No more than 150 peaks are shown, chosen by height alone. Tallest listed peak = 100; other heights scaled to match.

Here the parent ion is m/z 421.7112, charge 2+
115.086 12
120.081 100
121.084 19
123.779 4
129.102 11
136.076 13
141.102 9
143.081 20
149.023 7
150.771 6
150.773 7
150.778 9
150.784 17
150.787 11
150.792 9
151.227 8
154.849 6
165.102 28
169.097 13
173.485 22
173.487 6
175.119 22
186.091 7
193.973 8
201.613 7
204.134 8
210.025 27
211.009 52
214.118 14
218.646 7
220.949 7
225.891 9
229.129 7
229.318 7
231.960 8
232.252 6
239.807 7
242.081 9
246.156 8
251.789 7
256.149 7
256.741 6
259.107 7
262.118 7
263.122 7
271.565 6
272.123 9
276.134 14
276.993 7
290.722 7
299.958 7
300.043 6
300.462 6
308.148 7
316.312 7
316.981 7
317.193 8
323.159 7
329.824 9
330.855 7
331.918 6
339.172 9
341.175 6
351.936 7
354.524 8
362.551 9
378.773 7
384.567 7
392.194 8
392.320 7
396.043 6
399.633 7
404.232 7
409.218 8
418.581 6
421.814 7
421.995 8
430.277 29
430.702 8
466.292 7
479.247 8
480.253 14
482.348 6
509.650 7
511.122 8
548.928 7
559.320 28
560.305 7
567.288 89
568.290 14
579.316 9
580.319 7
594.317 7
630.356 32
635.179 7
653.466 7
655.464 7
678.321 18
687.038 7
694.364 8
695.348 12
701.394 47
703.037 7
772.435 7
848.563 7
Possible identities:
#1 FQSAYAR (confidence 0.99)
Calculated monoisotopic mass: 841.4083 Da
Precursor mass error: -0.5 ppm
Matched intensity: 29%
Bond coverage: 6 of 6
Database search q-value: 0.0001
Species: Chlamydomonas reinhardtii
Residues whose order the peaks leave open: none
Interpreted peaks:
120.081: immonium F
567.288: y5
175.119: y1
121.084: immonium F isotope
678.321: y6-NH3
480.253: y4
276.134: b2
568.290: y5 isotope
136.076: immonium Y
695.348: y6
339.172: y6-H2O++
392.194: y3-NH3
246.156: y2
409.218: y3
259.107: b2-NH3
229.129: y2-NH3

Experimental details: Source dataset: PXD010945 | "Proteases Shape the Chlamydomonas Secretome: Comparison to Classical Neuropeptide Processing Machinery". The sample derives from Chlamydomonas reinhardtii. The sample: material: soluble secretome of mating gametes; extract: SDS-PAGE gel slice, tryptic digest. Peptides were generated by digestion with trypsin. Source instrument: Orbitrap Fusion.